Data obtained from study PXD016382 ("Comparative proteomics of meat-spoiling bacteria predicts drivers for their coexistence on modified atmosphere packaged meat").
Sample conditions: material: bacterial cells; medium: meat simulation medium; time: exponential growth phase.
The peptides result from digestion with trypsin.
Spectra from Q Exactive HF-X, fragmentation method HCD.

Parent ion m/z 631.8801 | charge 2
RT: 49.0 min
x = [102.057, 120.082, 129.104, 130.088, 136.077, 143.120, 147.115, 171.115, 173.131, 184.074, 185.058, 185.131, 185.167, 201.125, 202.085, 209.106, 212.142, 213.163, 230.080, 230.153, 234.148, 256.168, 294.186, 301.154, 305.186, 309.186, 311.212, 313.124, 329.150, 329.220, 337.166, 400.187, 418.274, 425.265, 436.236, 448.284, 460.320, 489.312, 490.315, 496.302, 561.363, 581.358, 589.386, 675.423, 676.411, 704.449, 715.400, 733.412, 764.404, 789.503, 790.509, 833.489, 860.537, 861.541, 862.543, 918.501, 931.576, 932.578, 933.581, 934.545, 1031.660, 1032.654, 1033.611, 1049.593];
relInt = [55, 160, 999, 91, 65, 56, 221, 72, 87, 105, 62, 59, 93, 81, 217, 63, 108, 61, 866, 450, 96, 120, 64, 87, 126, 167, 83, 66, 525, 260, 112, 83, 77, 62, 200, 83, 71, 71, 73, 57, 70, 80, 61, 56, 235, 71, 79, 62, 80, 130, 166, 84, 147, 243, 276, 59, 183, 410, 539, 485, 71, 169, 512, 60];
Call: TKVTEMLTLVK
How sure: 99%
Modified residues: none | Elemental formula: C56H103N13O17S | Precursor mass error: +11.1 ppm | Bond coverage: 7 of 10 | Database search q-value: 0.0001 | Order not fixed by the main ion series: M6-L7, T8-V10
Ion assignments: 147.115 y1; 460.320 y4; 704.449 y6; 833.489 y7; 934.545 y8; 1033.611 y9; 581.358 y10²⁺; 230.153 b2; 329.220 b3; 129.104 y1-H2O; 130.088 y1-NH3; 212.142 b2-H2O; 311.212 b3-H2O; 337.166 b6-NH3²⁺; 102.057 imm(E)